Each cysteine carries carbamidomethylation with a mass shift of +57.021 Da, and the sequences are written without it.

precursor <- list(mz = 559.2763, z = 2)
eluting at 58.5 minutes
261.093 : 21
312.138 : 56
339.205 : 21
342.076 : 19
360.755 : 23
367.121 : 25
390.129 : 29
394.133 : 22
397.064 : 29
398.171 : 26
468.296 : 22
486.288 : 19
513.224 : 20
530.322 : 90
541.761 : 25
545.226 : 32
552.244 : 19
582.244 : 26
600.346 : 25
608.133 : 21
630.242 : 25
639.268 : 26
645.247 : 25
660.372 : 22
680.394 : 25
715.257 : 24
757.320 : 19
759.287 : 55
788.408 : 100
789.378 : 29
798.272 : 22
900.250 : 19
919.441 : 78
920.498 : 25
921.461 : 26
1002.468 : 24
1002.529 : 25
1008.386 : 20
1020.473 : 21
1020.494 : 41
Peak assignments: 530.322 [y5]; 788.408 [y7]; 919.441 [y8]; 1020.494 [y9]; 645.247 [b6]; 759.287 [b7]; 1002.468 [y9-H2O]; 312.138 [b3-H2O]; 390.129 [internal MEE]
Rank 1: PTMEEGNIVK - 99%
PTMs: none
Theoretical neutral mass: 1116.5485 Da
Precursor error: -9.4 ppm
Cleavages seen: 6 of 9
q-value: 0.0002
Specificity: one end was not made by the enzyme
Order taken from the database: I8-K10

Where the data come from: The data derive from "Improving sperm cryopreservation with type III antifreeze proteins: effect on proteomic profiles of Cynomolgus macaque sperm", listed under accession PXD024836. Recorded for this sample: organism: Macaca fascicularis; material: sperm. The protein sample was treated with trypsin for digestion. Spectra were acquired on timsTOF Pro.